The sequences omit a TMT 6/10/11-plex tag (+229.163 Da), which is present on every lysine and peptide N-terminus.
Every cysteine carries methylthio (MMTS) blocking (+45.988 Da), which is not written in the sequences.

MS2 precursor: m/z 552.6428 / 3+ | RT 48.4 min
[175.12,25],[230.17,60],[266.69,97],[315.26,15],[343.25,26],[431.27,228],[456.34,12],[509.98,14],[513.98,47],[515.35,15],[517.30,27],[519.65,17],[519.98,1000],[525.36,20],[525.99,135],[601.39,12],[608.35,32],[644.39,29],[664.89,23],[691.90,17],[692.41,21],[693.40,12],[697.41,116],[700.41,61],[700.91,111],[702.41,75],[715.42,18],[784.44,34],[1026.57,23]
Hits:
* LLS(ph)GDSIEKR (98%)
Modifications: phosphorylation on S3 | Cleavages seen: 6 of 9 | Organism: Mus musculus | Order taken from the database: G4-D5, S6-E8
Explained peaks:
[175.12,25] y1,[230.17,60] intact tag,[266.69,97] y2(2+),[315.26,15] a1,[343.25,26] b1,[431.27,228] y5(2+),[456.34,12] b2,[509.98,14] ?,[513.98,47] ?,[515.35,15] y2-NH3,[517.30,27] y7(2+),[519.65,17] ?,[519.98,1000] precursor-H3PO4(3+),[525.36,20] b3-H3PO4,[525.99,135] ?,[601.39,12] ?,[608.35,32] y9-H3PO4(2+),[644.39,29] y3-NH3,[664.89,23] ?,[691.90,17] ?,[692.41,21] b9-H3PO4(2+),[693.40,12] ?,[697.41,116] b5-H3PO4,[700.41,61] ?,[700.91,111] ?,[702.41,75] ?,[715.42,18] ?,[784.44,34] b6-H3PO4,[1026.57,23] b8-H3PO4

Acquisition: The analysed material came from Mus musculus. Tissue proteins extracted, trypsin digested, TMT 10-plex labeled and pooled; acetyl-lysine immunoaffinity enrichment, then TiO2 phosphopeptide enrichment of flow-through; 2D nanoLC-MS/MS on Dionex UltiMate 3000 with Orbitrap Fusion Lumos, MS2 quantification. Sample details: strain: C57BL/6J; material: quadriceps muscle; extract: TiO2 phosphopeptide enrichment (acetyl-lysine flow-through); sex: male; mixed groups: young, aged, aged + Corylin, pooled reference. The digesting enzyme was trypsin. Analysis was carried out on Orbitrap Fusion Lumos.